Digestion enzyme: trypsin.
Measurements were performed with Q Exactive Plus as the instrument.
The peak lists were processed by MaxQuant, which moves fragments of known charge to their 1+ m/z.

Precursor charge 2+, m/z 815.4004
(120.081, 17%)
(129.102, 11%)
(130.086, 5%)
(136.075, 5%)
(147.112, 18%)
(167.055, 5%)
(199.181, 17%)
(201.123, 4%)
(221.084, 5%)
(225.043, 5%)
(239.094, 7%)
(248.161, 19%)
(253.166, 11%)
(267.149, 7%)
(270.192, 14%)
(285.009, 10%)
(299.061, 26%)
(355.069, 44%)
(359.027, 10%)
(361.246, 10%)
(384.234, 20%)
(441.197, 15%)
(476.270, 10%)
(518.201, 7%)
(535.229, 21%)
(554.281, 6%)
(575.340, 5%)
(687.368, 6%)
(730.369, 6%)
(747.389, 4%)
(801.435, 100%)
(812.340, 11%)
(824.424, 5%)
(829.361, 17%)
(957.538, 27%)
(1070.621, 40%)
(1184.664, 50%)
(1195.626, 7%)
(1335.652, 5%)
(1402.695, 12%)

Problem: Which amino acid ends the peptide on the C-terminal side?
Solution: Lysine, written K.

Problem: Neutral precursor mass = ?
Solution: By the relation M = (m/z − 1.00728) × 2, M is 1628.786 Da.

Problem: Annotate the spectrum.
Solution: 147.112 y1 | 248.161 y2 | 361.246 y3 | 476.270 y4 | 575.340 y5 | 801.435 y7 | 957.538 y8 | 1070.621 y9 | 1184.664 y10 | 1335.652 y11 | 829.361 b6 | 129.102 y1-H2O | 130.086 y1-NH3 | 812.340 b6-NH3 | 267.149 a2 | 270.192 internal-LR | 384.234 internal-NLR | 441.197 internal-PEVD | 535.229 internal-C[Trioxidation]NLR | 554.281 internal-PEVDI | 120.081 immonium F

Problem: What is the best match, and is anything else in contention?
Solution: FFC[Trioxidation]NLRPEVDITK
P(correct): 90%
Other possibilities: none in contention

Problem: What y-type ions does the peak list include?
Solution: y1, y2, y3, y4, y5, y7, y8, y9, y10 and y11.

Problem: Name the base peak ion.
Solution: The ion y7 gives the peak at m/z 801.435; it corresponds to the last 7 residues (PEVDITK), charge 1+.

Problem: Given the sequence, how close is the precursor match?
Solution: The error is -0.4 ppm, given a calculated m/z of 815.4007.

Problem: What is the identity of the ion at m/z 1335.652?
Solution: The ion y11 gives the peak at m/z 1335.652; it corresponds to the last 11 residues (CNLRPEVDITK), charge 1+.